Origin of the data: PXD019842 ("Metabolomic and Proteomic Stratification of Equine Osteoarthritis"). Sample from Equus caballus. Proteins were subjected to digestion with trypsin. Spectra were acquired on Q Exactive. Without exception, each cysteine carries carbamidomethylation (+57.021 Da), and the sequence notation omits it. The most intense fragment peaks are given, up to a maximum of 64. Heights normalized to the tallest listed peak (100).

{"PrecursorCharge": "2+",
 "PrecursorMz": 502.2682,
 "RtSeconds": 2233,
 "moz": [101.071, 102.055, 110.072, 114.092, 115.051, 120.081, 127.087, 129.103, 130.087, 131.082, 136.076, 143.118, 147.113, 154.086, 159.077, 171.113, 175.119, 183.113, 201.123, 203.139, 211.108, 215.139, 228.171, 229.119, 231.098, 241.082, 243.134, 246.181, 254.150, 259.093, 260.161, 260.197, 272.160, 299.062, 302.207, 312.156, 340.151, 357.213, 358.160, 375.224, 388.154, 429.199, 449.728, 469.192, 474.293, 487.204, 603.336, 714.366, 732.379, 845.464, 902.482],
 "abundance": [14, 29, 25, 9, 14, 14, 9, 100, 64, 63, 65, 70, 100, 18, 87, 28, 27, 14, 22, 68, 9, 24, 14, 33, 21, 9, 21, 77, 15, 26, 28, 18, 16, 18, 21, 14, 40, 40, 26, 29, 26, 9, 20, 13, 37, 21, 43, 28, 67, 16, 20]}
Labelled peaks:
147.113 → y1 +K
246.181 → y2 +V
375.224 → y3 +E
474.293 → y4 +V
603.336 → y5 +E
732.379 → y6 +Q(+0.98)
845.464 → y7 +L
902.482 → y8 +G
159.077 → b2 +TG
272.160 → b3 +L
129.103 → y1-H2O
130.087 → y1-NH3
228.171 → y2-H2O
357.213 → y3-H2O
714.366 → y6-H2O
254.150 → b3-H2O
131.082 → a2
143.118 → GL-CO internal
171.113 → GL internal
201.123 → EV-CO internal
211.108 → EV-H2O internal
215.139 → LQ(+0.98)-CO internal
229.119 → EV internal
231.098 → Q(+0.98)E-CO internal
241.082 → Q(+0.98)E-H2O internal
243.134 → LQ(+0.98) internal
259.093 → Q(+0.98)E internal
340.151 → Q(+0.98)EV-H2O internal
358.160 → Q(+0.98)EV internal
429.199 → GLQ(+0.98)E internal
487.204 → Q(+0.98)EVE internal
102.055 → immonium E
Interpretation: TGLQ(+0.98)EVEVK
Estimated confidence: 0.99
Runners-up: -
Molecular formula: C43H74N10O17 | Theoretical neutral mass: 1002.5233 Da | Precursor mass error: -1.5 ppm | Bonds covered: 8 of 8 | Taxon: Equus caballus | Observed mass: 1002.522 Da | Residues the ladder does not order: none